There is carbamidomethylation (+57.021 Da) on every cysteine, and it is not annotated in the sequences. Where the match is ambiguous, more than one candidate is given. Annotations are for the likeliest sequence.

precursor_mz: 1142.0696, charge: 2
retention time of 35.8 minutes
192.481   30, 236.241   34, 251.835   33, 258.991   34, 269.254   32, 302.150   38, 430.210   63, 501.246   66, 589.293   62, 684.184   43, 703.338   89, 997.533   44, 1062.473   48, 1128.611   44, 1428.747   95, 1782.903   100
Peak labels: 1782.903 y18 | 1428.747 y14 | 703.338 y6 | 501.246 b5 | 430.210 b4 | 589.293 y5 | 1128.611 y10 | 302.150 b3
Possible identities:
1) PGFQAPAADGSGVQVVVNPTSER: 0.90
Modified residues: none; Elemental formula: C98H155N29O34; Monoisotopic mass: 2282.1291 Da; Precursor error: -2.0 ppm; Matched intensity: 65%; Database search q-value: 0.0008; Precursor neutral mass: 2282.125 Da; Specificity: one end was not made by the enzyme; Order taken from the database: P1-F3, P6-D9, G10-V13, Q14-V17, P19-R23

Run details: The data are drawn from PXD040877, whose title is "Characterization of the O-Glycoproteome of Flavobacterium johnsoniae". organism=Flavobacterium johnsoniae UW101. The enzyme used for digestion was trypsin. The experiment used Orbitrap Fusion Lumos as its mass spectrometer.